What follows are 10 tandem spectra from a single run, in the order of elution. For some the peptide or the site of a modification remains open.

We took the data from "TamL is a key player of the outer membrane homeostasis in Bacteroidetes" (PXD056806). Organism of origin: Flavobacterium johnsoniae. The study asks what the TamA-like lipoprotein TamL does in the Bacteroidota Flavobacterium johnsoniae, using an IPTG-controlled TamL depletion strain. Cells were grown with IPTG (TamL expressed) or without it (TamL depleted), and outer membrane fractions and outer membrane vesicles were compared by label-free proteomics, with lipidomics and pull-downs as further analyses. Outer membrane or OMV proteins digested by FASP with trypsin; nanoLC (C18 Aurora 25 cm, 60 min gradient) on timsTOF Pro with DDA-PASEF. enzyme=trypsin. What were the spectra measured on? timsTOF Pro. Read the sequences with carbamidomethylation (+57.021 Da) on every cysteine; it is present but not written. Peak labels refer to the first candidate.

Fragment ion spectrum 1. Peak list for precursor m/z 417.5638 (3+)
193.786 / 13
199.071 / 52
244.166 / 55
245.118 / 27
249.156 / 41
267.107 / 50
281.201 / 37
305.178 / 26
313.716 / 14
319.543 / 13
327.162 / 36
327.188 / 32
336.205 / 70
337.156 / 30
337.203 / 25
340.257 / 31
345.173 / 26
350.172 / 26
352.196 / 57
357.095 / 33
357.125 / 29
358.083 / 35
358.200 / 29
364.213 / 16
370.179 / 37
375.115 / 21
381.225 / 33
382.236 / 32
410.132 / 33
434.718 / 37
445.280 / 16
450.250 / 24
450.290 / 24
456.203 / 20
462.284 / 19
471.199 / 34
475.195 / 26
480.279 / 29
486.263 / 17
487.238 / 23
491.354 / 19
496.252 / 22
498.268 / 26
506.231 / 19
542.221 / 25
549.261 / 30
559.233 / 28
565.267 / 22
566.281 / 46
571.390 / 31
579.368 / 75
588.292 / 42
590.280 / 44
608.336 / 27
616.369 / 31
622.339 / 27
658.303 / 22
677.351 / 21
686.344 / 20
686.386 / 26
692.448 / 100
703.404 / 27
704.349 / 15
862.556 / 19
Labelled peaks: y(2) 244.17, y(3) 381.23, y(5) 579.37, y(6) 692.45, y(8) 862.56, b(6) 559.23, y(4)-H2O 462.28
Sequence: ADSDGIIVVHPK
Est. probability: 90%
Close rivals: none found
Molecular formula: C55H91N15O18
Calculated mass: 1249.6667 Da
Intensity explained: 17%
Precursor neutral mass: 1249.670 Da
Order taken from the database: A1-D4, G5-I6, P11-K12

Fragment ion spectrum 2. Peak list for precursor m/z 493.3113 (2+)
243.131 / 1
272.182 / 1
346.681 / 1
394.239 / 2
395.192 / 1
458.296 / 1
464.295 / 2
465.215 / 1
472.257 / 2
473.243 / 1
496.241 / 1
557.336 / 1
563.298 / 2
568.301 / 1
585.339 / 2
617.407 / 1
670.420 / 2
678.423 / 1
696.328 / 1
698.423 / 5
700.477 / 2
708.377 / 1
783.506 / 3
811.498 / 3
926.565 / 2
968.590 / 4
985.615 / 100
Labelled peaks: b(4) 472.26, b(5) 585.34, b(6) 698.42, b(7) 811.50, b(5)-NH3 568.30, a(6) 670.42, a(7) 783.51, precursor 985.62
Sequence: SEVRLLIR
Est. probability: 90%
Close rivals: none found
Molecular formula: C43H80N14O12
Calculated mass: 984.6080 Da
Intensity explained: 80%
Precursor neutral mass: 984.608 Da
Order taken from the database: S1-R4

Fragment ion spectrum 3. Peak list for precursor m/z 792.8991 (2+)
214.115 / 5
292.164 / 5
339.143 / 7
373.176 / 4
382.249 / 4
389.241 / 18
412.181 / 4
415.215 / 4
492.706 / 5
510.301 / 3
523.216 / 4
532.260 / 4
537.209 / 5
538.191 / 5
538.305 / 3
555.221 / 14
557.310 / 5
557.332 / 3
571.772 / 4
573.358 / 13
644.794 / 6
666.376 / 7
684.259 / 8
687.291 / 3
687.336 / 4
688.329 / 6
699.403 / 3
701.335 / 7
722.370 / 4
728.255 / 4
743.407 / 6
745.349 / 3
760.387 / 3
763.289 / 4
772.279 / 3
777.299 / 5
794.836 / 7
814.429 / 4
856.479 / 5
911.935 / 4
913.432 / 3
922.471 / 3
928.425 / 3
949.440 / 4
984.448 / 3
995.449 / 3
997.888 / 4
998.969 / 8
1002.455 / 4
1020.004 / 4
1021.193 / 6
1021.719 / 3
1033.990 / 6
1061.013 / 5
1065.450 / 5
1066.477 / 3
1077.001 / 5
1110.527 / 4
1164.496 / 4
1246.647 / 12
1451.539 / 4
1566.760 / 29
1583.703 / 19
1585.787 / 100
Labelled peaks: y(3) 389.24, y(5) 573.36, y(11) 1246.65, b(3) 339.14, b(5) 555.22, b(6) 684.26, b(5)-H2O 537.21, b(5)-NH3 538.19, b(10)-H2O 1065.45
Sequence: SNHSEEQVTALLEK
Est. probability: 90%
Close rivals: none found
Molecular formula: C66H109N19O26
Calculated mass: 1583.7791 Da
Intensity explained: 19%
Precursor neutral mass: 1583.784 Da
Order taken from the database: S1-H3, S4-E5, Q7-T9, A10-L11, L12-K14

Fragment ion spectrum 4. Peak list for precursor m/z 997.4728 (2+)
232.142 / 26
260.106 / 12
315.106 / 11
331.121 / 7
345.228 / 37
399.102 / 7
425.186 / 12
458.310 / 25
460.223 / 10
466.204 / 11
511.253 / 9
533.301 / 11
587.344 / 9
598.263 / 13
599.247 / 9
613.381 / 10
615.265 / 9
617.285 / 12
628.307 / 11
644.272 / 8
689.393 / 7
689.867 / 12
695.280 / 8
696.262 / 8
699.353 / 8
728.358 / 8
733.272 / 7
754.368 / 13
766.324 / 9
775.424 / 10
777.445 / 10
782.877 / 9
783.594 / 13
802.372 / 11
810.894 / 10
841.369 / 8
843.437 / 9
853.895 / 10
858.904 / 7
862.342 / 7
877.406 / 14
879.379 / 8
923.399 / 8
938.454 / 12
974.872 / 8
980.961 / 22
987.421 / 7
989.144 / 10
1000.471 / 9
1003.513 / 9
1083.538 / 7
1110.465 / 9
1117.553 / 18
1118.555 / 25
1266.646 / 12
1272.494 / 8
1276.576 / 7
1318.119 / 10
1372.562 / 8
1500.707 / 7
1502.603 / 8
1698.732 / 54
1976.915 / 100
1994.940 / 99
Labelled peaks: y(2) 232.14, y(3) 345.23, y(4) 458.31, y(5) 587.34, y(7) 775.42, y(9) 1003.51, y(10) 1117.55, y(14)^2+ 810.89, y(14)-NH3^2+ 802.37, b(5)-H2O 598.26, b(5)-NH3 599.25, y(10) isotope 1118.56
Sequence: ELMNQNFNNNSTEILGR
Est. probability: 99%
Close rivals: none found
Molecular formula: C82H132N26O30S
Calculated mass: 1992.9323 Da
Intensity explained: 22%
Precursor neutral mass: 1992.931 Da
Order taken from the database: E1-M3, N4-F7, S11-T12, G16-R17

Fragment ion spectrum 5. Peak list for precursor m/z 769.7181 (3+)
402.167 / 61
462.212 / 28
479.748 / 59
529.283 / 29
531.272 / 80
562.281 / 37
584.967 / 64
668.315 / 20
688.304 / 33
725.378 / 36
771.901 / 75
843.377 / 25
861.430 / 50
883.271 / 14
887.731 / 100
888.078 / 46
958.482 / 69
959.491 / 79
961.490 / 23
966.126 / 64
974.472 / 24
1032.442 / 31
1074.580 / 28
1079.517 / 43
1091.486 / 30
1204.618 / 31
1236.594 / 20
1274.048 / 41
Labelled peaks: y(5) 562.28, y(8) 861.43, y(9) 958.48, y(9)^2+ 479.75, b(5) 531.27, b(11) 1236.59, y(9) isotope 959.49
Sequence: KTETADFNSIEIPEVAETNAK
Est. probability: 90%
Close rivals: none found
Molecular formula: C99H159N25O38
Calculated mass: 2306.1278 Da
Intensity explained: 32%
Precursor neutral mass: 2306.132 Da
Order taken from the database: K1-A5, D6-E11, E14-A16, E17-K21

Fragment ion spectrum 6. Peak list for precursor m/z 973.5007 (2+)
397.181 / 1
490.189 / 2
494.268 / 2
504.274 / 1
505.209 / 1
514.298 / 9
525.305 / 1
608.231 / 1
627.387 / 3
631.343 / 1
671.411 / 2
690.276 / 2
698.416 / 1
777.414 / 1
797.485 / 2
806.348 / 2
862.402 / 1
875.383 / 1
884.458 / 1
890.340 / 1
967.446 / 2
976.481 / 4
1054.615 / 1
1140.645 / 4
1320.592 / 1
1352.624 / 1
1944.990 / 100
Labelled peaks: y(4) 514.30, y(5) 627.39, y(6) 698.42, y(7) 797.49, y(11) 1140.65, y(15)^2+ 777.41, b(5)-NH3 490.19, b(7)-NH3 690.28, b(9)-H2O 875.38
Sequence: YTGANAEVSANAVALPLER
Est. probability: 90%
Close rivals: none found
Molecular formula: C84H136N24O29
Calculated mass: 1944.9905 Da
Intensity explained: 17%
Precursor neutral mass: 1944.987 Da
Order taken from the database: Y1-A4, N5-V8, S9-A12, P16-R19

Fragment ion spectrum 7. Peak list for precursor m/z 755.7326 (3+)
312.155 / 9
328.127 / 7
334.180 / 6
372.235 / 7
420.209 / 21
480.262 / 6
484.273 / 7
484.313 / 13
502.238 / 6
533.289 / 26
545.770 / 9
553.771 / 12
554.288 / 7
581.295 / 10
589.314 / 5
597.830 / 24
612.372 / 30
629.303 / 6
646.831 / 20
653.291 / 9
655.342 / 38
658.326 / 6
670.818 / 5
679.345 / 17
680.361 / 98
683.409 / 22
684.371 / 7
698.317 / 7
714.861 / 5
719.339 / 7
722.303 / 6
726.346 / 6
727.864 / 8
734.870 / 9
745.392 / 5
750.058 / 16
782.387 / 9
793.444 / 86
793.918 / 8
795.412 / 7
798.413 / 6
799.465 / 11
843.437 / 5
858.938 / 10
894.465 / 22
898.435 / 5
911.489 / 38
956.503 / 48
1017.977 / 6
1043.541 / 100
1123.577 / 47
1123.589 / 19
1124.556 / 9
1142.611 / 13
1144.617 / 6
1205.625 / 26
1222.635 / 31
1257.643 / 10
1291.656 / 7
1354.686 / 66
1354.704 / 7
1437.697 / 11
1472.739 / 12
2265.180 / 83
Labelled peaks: y(4) 420.21, y(5) 533.29, y(6) 680.36, y(7) 793.44, y(8) 956.50, y(9) 1043.54, y(10) 1142.61, y(11) 1257.64, y(12) 1354.69, y(13)^2+ 734.87, b(4) 484.31, b(5) 612.37, b(6) 683.41, b(8) 911.49, b(10) 1123.58, b(11) 1222.64, b(12)^2+ 655.34, b(13) 1472.74, b(8)-NH3 894.47, b(11)-NH3 1205.63, b(12)-H2O 1291.66, b(12)-NH3^2+ 646.83, b(13)-H2O^2+ 727.86, precursor-NH3^3+ 750.06, precursor 2265.18, int(PDV) 312.16
Sequence: LKELQANNPDVSYLFLSADK
Est. probability: 99%
Close rivals: none found
Molecular formula: C102H161N25O33
Calculated mass: 2264.1689 Da
Intensity explained: 74%
Precursor neutral mass: 2264.176 Da
Order taken from the database: L1-L4, S17-K20

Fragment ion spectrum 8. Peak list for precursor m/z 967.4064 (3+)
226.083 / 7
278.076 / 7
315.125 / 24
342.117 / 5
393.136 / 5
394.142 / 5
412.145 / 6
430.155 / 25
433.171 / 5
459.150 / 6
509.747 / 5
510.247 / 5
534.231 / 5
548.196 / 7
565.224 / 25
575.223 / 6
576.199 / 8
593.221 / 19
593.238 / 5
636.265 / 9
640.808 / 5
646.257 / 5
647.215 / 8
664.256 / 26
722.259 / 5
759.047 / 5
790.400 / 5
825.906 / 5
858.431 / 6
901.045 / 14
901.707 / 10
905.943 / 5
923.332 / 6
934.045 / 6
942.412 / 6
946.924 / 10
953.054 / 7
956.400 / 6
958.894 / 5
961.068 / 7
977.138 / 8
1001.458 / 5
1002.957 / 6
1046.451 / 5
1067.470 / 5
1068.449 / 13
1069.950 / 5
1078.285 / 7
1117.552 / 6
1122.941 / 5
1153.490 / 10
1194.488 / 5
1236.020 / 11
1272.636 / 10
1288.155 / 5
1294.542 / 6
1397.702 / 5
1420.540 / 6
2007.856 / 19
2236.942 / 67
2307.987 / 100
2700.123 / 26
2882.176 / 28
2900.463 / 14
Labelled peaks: y(4) 534.23, y(8)^2+ 509.75, y(9) 1117.55, y(10)^2+ 640.81, y(16)^2+ 1068.45, y(17) 2236.94, y(18) 2307.99, y(19)^2+ 1236.02, y(21) 2700.12, b(3) 315.13, b(4) 430.16, b(5) 593.22, b(6) 664.26, y(8)-NH3 1001.46, b(4)-H2O 412.15, b(5)-NH3 576.20, b(6)-H2O 646.26, a(5) 565.22, a(6) 636.27, int(NDY) 393.14, int(DFM) 394.14, y(8)^2+ isotope 510.25
Sequence: AENDYATEDFMM[Oxidation]WYVAEQREEEK
Est. probability: 50%
Close rivals: AENDYATEDFM[Oxidation]MWYVAEQREEEK (confidence 40%)
Too few site-determining ions to place the modification firmly.
Precursor neutral mass: 2899.197 Da

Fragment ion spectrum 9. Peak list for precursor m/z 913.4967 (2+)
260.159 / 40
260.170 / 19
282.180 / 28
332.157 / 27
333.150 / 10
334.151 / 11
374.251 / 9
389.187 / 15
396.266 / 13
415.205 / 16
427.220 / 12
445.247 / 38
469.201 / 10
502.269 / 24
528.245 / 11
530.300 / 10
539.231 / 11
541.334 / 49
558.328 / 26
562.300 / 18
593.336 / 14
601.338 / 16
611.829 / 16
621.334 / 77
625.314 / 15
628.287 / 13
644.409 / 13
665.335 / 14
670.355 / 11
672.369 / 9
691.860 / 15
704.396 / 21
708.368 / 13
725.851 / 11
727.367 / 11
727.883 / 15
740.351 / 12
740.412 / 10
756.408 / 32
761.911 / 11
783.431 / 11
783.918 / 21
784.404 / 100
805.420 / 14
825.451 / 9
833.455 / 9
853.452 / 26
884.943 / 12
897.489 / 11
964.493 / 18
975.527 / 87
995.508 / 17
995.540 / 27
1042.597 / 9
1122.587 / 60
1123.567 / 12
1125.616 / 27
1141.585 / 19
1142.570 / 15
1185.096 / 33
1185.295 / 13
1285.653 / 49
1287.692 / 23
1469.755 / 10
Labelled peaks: y(2) 260.16, y(5) 541.33, y(6) 704.40, y(9) 1042.60, b(6) 621.33, b(7) 784.40, b(10) 1122.59, b(11) 1285.65, b(12)^2+ 691.86, b(13)^2+ 727.37, b(14)^2+ 783.92, y(11)-NH3 1287.69, b(3)-H2O 334.15, a(6) 593.34, int(PAI) 282.18, int(YPAI) 445.25, int(PIQYPA) 670.36
Sequence: HVDLGVYPIQYPAIIQ
Est. probability: 90%
Close rivals: none found
Molecular formula: C87H132N20O23
Calculated mass: 1824.9774 Da
Intensity explained: 42%
Precursor neutral mass: 1824.979 Da
Order taken from the database: H1-V6, P8-Q10, I15-Q16

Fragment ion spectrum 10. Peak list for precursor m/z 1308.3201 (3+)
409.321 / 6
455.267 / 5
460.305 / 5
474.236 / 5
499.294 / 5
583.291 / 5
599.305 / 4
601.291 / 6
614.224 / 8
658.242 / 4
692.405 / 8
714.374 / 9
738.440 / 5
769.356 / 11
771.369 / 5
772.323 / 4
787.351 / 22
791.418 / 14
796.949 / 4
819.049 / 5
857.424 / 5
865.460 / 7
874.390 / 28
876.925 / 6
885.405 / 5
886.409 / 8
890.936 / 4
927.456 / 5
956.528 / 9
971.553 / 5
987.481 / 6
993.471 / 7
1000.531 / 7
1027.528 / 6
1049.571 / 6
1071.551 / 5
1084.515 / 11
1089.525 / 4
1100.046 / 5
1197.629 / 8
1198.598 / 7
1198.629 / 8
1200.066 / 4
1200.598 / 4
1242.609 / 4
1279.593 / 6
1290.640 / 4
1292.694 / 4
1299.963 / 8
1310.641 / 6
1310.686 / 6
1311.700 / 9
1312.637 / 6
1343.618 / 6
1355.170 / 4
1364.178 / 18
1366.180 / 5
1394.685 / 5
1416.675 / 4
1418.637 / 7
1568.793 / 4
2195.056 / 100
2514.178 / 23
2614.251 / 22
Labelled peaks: y(4) 460.31, y(6) 692.41, y(9) 1049.57, y(12) 1310.64, y(20) 2195.06, y(22)^2+ 1200.07, y(23) 2514.18, y(29)^2+ 1568.79, b(7) 601.29, b(9) 787.35, b(10) 874.39, b(12) 1084.52, b(13) 1197.63, b(14) 1310.69, y(20)-NH3^2+ 1089.53, y(25)-NH3^2+ 1355.17, b(7)-H2O 583.29, b(9)-H2O 769.36, b(14)-H2O 1292.69, b(13) isotope 1198.63, b(14) isotope 1311.70
Sequence: GGGSLTQDASPLIIVDGFPINSMNDISSSDIETMTVLK
Est. probability: 90%
Close rivals: none found
Molecular formula: C168H276N42O61S2
Calculated mass: 3921.9228 Da
Intensity explained: 50%
Precursor neutral mass: 3921.938 Da
Order taken from the database: G1-Q7, D8-A9, P11-L12, G17-F18, P19-I26, D30-E32, T33-M34, T35-K38